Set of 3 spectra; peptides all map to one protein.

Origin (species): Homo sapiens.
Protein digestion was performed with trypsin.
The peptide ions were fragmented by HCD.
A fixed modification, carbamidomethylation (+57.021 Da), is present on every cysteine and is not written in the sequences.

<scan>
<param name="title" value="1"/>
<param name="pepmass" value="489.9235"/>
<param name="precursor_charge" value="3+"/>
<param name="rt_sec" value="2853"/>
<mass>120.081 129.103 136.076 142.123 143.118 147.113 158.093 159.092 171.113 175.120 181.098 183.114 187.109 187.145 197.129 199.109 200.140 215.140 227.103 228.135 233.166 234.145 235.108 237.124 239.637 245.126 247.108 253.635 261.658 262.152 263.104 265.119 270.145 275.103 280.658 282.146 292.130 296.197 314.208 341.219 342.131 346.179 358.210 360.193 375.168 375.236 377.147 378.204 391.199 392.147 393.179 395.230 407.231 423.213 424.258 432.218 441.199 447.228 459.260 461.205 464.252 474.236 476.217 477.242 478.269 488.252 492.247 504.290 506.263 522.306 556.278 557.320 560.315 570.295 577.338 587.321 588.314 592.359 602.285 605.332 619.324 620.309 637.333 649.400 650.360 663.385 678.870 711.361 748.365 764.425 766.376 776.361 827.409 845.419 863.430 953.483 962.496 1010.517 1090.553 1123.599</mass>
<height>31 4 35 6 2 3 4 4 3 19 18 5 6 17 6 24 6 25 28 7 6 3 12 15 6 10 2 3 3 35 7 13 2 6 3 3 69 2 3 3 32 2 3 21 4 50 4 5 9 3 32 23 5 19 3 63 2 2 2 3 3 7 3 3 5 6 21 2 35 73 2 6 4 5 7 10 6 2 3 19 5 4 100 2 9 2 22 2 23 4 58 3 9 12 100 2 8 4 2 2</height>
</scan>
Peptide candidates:
* ITYQVPEDFISR (0.99)
Peak annotations: 120.081: F immonium, 136.076: Y immonium, 158.093: y1-NH3, 175.120: y1, 187.145: a2, 197.129: b2-H2O, 199.109: int(PE-CO), 200.140: int(QV-CO), 215.140: b2, 227.103: int(PE), 228.135: int(QV), 235.108: int(DF-CO), 237.124: int(TY-CO), 245.126: y2-NH3, 247.108: int(TY-H2O), 261.658: y4^2, 262.152: y2, 263.104: int(DF), 265.119: int(TY), 292.130: int(YQ), 342.131: int(PED), 358.210: y3-NH3, 360.193: b3-H2O, 375.168: int(TYQ-H2O), 375.236: y3, 378.204: b3, 391.199: int(YQV), 392.147: int(EDF), 393.179: int(TYQ), 423.213: y7-H2O^2, 432.218: y7^2, 441.199: int(VPED), 478.269: a4, 488.252: b4-H2O, 492.247: int(TYQV), 504.290: y4-H2O, 506.263: b4, 522.306: y4, 577.338: a5, 587.321: b5-H2O, 602.285: int(PEDFI), 605.332: b5, 619.324: y5-H2O, 620.309: y5-NH3, 637.333: y5, 748.365: y6-H2O, 766.376: y6, 845.419: y7-H2O, 863.430: y7, 962.496: y8, 1090.553: y9

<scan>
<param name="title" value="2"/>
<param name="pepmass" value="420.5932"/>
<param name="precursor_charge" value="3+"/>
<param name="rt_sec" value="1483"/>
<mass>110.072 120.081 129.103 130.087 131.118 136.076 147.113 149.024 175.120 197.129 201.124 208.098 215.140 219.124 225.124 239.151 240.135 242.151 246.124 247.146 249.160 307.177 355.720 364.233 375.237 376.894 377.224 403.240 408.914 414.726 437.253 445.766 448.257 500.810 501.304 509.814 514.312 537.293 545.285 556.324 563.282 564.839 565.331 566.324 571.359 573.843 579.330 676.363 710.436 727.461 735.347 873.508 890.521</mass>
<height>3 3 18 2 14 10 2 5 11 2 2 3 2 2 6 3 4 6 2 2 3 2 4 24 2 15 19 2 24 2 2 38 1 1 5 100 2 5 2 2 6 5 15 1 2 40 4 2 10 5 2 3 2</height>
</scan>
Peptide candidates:
* LQKYPVRVTR (0.99)
Peak annotations: 136.076: Y immonium, 175.120: y1, 197.129: int(PV), 201.124: int(VT), 225.124: b2-NH3, 242.151: b2, 355.720: y6-NH3^2, 364.233: y6^2, 375.237: y3, 437.253: y7-NH3^2, 445.766: y7^2, 500.810: y8-H2O^2, 501.304: y8-NH3^2, 509.814: y8^2, 514.312: y4-NH3, 564.839: y9-H2O^2, 565.331: y9-NH3^2, 573.843: y9^2, 710.436: y6-NH3, 727.461: y6, 890.521: y7

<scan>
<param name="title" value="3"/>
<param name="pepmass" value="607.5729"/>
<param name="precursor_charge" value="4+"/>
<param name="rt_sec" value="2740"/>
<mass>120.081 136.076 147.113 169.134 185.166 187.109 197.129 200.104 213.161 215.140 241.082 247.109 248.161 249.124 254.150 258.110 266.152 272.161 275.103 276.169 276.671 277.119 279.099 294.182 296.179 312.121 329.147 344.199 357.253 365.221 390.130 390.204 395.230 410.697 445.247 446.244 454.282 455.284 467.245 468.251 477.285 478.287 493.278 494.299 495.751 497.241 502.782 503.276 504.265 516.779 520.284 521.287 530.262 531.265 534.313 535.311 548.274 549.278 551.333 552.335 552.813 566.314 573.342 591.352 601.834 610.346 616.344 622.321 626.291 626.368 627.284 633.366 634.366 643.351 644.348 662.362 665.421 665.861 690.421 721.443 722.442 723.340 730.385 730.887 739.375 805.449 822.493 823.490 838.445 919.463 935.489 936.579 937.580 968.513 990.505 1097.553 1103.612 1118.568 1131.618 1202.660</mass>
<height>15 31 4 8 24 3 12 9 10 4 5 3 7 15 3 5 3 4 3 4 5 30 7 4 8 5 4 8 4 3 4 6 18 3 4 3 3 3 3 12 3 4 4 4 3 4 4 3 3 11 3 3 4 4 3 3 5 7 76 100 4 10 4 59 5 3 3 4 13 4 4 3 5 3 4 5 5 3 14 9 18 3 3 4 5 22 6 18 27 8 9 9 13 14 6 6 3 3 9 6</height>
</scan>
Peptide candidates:
* VIEQRPDPPVAQEYDVPVFTK (0.99)
Peak annotations: 120.081: F immonium, 136.076: Y immonium, 147.113: y1, 185.166: a2, 213.161: b2, 248.161: y2, 294.182: int(PPV), 296.179: y5^2, 329.147: int(AQE), 344.199: int(PVF), 365.221: int(PPVA), 395.230: y3, 445.247: int(PVFT), 468.251: b8^2, 493.278: int(PPVAQ), 494.299: y4, 516.779: b9^2, 549.278: y9^2, 566.314: b10^2, 573.342: y5-H2O, 591.352: y5, 601.834: b11^2, 622.321: int(PPVAQE), 626.368: b5, 665.861: b12^2, 690.421: y6, 730.385: b13^2, 730.887: b13^2 13C, 805.449: y7, 838.445: b7, 935.489: b8, 968.513: y8, 1097.553: y9, 1131.618: b10, 1202.660: b11

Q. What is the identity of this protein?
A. GATOR1 complex protein NPRL2 (NPRL2, Q8WTW4).

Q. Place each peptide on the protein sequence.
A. ITYQVPEDFISR (23-34), VIEQRPDPPVAQEYDVPVFTK (159-179), LQKYPVRVTR (326-335).

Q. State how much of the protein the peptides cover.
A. A total of 43 of 380 residues (11%).